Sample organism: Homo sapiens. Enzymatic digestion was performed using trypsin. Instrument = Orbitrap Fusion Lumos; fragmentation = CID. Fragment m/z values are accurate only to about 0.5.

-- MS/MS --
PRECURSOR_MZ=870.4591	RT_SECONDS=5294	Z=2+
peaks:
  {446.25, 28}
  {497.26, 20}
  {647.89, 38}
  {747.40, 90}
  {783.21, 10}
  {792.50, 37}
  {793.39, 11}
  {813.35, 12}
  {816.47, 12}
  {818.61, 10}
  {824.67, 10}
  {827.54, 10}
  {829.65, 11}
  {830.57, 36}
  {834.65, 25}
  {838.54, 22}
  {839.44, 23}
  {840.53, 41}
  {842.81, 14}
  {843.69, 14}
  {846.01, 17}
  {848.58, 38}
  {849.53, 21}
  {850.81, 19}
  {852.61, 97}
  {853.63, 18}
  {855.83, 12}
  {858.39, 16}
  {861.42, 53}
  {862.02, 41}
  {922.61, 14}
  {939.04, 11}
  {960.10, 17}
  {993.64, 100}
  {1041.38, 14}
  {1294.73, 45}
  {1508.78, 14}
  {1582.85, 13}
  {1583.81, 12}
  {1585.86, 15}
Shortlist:
* [+229.1629]-TDWDAGFK[+229.1629]EGR (almost certain)
Calculated mass: 1738.9044 Da
Intensity explained: 43%
Backbone bonds with an ion: 4 of 10
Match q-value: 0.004
Protein match: Nuclear cap-binding protein subunit 2 (NCBP2, P52298)
Species: Homo sapiens
Neutral mass: 1738.904 Da
Residues the ladder does not order: T1-D2, W3-D4, G6-E9, G10-R11
Fragment assignments:
- 922.61: y6
- 993.64: y7
- 497.26: y7++
- 1294.73: y9
- 647.89: y9++
- 446.25: b2
- 747.40: b4
- 1508.78: b9
- 848.58: y5-NH3
- 861.42: prec-H2O++
- 849.53: y5-NH3 isotope